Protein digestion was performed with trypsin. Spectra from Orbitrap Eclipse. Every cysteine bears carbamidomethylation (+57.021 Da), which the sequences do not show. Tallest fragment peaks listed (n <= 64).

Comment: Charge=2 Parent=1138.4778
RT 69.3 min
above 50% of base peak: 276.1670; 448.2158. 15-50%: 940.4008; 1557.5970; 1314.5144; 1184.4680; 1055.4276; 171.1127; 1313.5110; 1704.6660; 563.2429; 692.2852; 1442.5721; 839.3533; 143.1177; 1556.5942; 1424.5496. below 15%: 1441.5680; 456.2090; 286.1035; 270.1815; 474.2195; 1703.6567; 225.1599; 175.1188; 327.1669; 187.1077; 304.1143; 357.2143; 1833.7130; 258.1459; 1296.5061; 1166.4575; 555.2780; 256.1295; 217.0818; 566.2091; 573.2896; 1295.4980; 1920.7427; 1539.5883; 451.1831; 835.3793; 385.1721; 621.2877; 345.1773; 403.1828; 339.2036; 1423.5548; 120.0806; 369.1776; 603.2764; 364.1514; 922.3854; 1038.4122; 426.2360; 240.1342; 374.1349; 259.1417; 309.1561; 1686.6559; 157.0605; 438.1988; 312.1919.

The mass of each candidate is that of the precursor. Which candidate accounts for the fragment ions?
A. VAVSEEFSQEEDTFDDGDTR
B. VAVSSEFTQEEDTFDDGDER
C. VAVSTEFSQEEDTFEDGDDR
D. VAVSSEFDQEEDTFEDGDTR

D, namely VAVSSEFDQEEDTFEDGDTR.

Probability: 99%
Labelled peaks:
* 175.12 = y1
* 276.17 = y2
* 448.22 = y4
* 563.24 = y5
* 692.29 = y6
* 839.35 = y7
* 940.40 = y8
* 1055.43 = y9
* 1184.47 = y10
* 1313.51 = y11
* 1441.57 = y12
* 1556.59 = y13
* 1703.66 = y14
* 171.11 = b2
* 270.18 = b3
* 357.21 = b4
* 573.29 = b6
* 835.38 = b8
* 259.14 = y2-NH3
* 922.39 = y8-H2O
* 1166.46 = y10-H2O
* 1295.50 = y11-H2O
* 1423.55 = y12-H2O
* 1424.55 = y12-NH3
* 1686.66 = y14-NH3
* 339.20 = b4-H2O
* 426.24 = b5-H2O
* 555.28 = b6-H2O
* 143.12 = a2
* 187.11 = internal VS
* 217.08 = internal SE
* 240.13 = internal AVS-H2O
* 258.15 = internal AVS
* 286.10 = internal SSE-H2O
* 304.11 = internal SSE
* 345.18 = internal AVSS
* 364.15 = internal SEF
* 403.18 = internal VSSE
* 451.18 = internal SSEF
* 120.08 = F immonium
* 1296.51 = y11-H2O iso1
* 1314.51 = y11 iso1